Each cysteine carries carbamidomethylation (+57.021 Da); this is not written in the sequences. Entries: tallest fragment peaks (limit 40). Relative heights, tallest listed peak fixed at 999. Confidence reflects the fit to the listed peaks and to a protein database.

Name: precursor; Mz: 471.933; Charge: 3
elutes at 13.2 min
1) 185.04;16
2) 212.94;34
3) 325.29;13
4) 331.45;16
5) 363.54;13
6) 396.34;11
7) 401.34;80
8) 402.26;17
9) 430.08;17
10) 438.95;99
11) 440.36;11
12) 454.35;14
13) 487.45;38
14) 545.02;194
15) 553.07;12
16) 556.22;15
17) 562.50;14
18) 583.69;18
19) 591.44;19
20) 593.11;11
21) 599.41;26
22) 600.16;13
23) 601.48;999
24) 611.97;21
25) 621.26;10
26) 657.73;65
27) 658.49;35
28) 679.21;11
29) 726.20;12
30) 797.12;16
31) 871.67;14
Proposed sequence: VLIDDKAQAERR
Match probability: 99%
Lower-ranked matches: none
Modifications: none
Elemental formula: C59H104N20O20
Protein match: DNA topoisomerase 4 subunit B (parE, A0A2T5IKV5)
Location: 603-614
Measured neutral mass: 1412.777 Da
Order not shown by the fragments: D5-R12
Marked peaks:
1) 185.04;16 "unknown"
2) 212.94;34 "b2"
3) 325.29;13 "unknown"
4) 331.45;16 "unknown"
5) 363.54;13 "unknown"
6) 396.34;11 "unknown"
7) 401.34;80 "y10 3+"
8) 402.26;17 "unknown"
9) 430.08;17 "unknown"
10) 438.95;99 "y11 3+"
11) 440.36;11 "unknown"
12) 454.35;14 "unknown"
13) 487.45;38 "y8 2+"
14) 545.02;194 "y9 2+"
15) 553.07;12 "unknown"
16) 556.22;15 "unknown"
17) 562.50;14 "unknown"
18) 583.69;18 "unknown"
19) 591.44;19 "unknown"
20) 593.11;11 "unknown"
21) 599.41;26 "unknown"
22) 600.16;13 "unknown"
23) 601.48;999 "y10 2+"
24) 611.97;21 "unknown"
25) 621.26;10 "unknown"
26) 657.73;65 "y11 2+"
27) 658.49;35 "unknown"
28) 679.21;11 "unknown"
29) 726.20;12 "unknown"
30) 797.12;16 "unknown"
31) 871.67;14 "unknown"

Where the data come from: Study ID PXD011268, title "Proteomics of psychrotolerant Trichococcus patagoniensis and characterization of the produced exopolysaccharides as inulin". This sample is of Trichococcus patagoniensis origin. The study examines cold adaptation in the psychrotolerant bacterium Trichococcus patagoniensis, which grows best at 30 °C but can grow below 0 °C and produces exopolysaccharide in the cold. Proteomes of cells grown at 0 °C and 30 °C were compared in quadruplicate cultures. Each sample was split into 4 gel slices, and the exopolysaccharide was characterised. The sample: strain: DSM 18806T; material: cells; treatment: growth at 0 °C; extract: French press lysate, in-gel tryptic digest; fraction: gel slice b. The digesting enzyme was trypsin. How were the spectra acquired? On LTQ Orbitrap, using CID. Low-resolution MS/MS; allow 0.5 m/z on fragment masses.